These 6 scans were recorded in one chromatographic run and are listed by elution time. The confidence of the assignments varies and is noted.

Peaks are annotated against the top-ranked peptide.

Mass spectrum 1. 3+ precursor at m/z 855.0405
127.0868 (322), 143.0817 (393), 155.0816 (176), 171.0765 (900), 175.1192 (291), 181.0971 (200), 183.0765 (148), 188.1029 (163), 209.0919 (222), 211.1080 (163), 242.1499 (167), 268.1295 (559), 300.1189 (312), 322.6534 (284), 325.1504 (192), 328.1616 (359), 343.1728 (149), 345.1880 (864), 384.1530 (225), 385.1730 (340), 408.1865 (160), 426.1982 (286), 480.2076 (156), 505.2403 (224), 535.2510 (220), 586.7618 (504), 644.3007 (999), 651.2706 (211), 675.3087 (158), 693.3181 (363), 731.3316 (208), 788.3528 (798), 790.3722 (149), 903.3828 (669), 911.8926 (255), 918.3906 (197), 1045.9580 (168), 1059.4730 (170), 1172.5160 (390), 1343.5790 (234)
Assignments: none
Proposed sequence: no peptide assigned

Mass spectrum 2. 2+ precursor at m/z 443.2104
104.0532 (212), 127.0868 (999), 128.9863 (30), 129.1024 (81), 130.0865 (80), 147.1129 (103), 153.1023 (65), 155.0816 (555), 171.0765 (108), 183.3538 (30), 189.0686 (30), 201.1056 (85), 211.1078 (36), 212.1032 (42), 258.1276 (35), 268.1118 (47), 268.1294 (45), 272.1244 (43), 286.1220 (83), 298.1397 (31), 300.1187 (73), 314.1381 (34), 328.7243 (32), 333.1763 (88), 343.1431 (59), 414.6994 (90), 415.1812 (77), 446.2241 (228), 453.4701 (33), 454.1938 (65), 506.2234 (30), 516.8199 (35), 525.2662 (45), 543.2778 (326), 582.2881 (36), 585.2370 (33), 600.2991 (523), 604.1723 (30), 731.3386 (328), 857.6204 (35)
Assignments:
y1 147.1129
y3 333.1763
y4 446.2241
y5 543.2778
y6 600.2991
y7 731.3386
y8^2+ 414.6994
b2 155.0816
b3 286.1220
b4 343.1431
y1-H2O 129.1024
y1-NH3 130.0865
y5-H2O 525.2662
y6-H2O 582.2881
b3-H2O 268.1118
a2 127.0868
a3 258.1276
internal P(ox)G 171.0765
internal MG 189.0686
internal PP(ox) 211.1078
internal GPP(ox) 268.1294
internal P(ox)GE 300.1187
imm M 104.0532
Proposed sequence: GPMGPP(ox)GEK
Confidence in the match: favoured, 75%
Other possibilities: none close

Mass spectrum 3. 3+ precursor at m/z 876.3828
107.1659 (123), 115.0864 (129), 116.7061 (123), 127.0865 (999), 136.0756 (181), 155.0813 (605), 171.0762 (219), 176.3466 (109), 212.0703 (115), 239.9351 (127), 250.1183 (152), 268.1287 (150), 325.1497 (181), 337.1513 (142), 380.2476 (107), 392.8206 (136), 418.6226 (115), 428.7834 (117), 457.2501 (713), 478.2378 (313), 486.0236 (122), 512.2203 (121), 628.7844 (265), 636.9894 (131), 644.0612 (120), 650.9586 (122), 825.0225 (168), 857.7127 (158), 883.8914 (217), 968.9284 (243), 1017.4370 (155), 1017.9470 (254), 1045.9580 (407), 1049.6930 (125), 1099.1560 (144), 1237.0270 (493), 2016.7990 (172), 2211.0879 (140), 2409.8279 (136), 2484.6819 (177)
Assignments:
y4 457.2501
y9^2+ 478.2378
y12^2+ 628.7844
y17^2+ 883.8914
y19^2+ 968.9284
y20^2+ 1017.4370
y21^2+ 1045.9580
y25^2+ 1237.0270
y25^3+ 825.0225
b2 155.0813
b3 268.1287
b4 325.1497
b3-H2O 250.1183
a2 127.0865
internal P(ox)G 171.0762
y20^2+ isotope 1017.9470
Proposed sequence: GPP(ox)GPDGPP(ox)GPP(ox)GQDGEDGRP(ox)GDQGPR
Confidence in the match: outside chance, 35%
Other possibilities: none close

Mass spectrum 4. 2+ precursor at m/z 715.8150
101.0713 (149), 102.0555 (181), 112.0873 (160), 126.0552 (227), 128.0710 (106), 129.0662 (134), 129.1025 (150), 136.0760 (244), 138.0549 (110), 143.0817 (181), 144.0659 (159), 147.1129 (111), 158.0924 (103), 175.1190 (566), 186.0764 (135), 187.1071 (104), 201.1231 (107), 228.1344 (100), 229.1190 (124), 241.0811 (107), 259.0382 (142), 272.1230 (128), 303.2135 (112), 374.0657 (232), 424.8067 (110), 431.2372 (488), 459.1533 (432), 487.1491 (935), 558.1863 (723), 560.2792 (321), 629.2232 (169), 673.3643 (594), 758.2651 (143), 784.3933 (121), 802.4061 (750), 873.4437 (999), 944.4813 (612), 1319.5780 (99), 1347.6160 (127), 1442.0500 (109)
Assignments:
y1 175.1190
y4 431.2372
y5 560.2792
y6 673.3643
y7 802.4061
y8 873.4437
y9 944.4813
b2 259.0382
b3 374.0657
b4 487.1491
b5 558.1863
b6 629.2232
b7 758.2651
y1-NH3 158.0924
y7-H2O 784.3933
a4 459.1533
internal GA 129.0662
internal AA 143.0817
internal DL-CO 201.1231
internal DL 229.1190
internal AAE 272.1230
imm Q 101.0713
imm E 102.0555
imm R-NH3 112.0873
Proposed sequence: C(pyrocam)DDLAAELEGAQR
Confidence in the match: favoured, 75%
Other possibilities: none close

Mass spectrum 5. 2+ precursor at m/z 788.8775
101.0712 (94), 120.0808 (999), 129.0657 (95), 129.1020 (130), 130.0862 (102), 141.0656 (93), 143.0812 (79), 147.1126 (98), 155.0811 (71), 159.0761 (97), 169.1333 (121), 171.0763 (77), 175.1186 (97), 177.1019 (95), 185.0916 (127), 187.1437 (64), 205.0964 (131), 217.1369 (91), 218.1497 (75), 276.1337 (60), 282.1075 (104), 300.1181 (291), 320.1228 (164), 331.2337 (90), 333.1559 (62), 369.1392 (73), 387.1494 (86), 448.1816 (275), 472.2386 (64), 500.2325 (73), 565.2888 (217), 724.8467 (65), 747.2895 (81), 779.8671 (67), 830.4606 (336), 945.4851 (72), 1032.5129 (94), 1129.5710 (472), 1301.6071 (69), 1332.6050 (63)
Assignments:
y1 147.1126
y2 218.1497
y3 331.2337
y8 830.4606
y9 945.4851
y10 1032.5129
y11 1129.5710
y11^2+ 565.2888
y14^2+ 724.8467
b2 129.0657
b3 276.1337
b4 333.1559
b5 448.1816
b8 747.2895
y1-H2O 129.1020
y1-NH3 130.0862
a2 101.0712
precursor-H2O^2+ 779.8671
internal GF-CO 177.1019
internal PS 185.0916
internal GF 205.0964
internal DPS-H2O 282.1075
internal DPS 300.1181
internal FGD 320.1228
internal SDPS 387.1494
internal PSDSI 500.2325
imm F 120.0808
Proposed sequence: AGFGDPSDPSDSIIAK
Confidence in the match: secure, 99%
Other possibilities: none close

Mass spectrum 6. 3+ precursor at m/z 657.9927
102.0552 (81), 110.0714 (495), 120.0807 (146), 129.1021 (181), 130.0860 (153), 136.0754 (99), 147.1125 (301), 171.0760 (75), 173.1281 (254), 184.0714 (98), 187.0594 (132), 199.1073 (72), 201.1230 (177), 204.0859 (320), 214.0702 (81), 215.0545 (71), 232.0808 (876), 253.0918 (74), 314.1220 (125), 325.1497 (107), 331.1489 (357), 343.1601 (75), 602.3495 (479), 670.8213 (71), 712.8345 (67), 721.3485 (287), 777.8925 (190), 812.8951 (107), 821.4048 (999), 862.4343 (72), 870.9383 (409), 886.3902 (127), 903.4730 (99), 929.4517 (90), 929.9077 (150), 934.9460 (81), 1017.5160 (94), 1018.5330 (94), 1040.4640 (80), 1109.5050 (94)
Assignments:
y1 147.1125
y6 602.3495
y9 903.4730
y10 1017.5160
y13^2+ 670.8213
y14^2+ 721.3485
y15^2+ 777.8925
y16^2+ 821.4048
y17^2+ 870.9383
y1-H2O 129.1021
y1-NH3 130.0860
y14-NH3^2+ 712.8345
y16-NH3^2+ 812.8951
y17-NH3^2+ 862.4343
internal SL-CO 173.1281
internal SL 201.1230
internal DH 253.0918
internal PGTS 343.1601
imm E 102.0552
imm H 110.0714
Proposed sequence: NNVSLTADHNTAEPGTSIK via the M+3 peak
Confidence in the match: favoured, 65%
Other possibilities: NN(deam)VSLTADHNTAEPGTSIK via the M+2 peak - outside chance, 25%; N(deam)NVSLTADHNTAEPGTSIK via the M+2 peak - outside chance, 10%
Either deamidation, or the instrument picked a heavier isotope.

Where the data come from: The biological source of the sample is Brugia malayi. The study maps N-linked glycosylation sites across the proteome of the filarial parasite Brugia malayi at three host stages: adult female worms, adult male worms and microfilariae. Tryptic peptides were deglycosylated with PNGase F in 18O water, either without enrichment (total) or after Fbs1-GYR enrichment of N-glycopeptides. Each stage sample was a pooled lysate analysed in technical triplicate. Sample conditions: material: whole worms; time: adult male; treatment: PNGase F deglycosylation in 18O water; extract: total tryptic peptides (no enrichment). Enzyme used for proteolysis: trypsin. The data come from Q Exactive.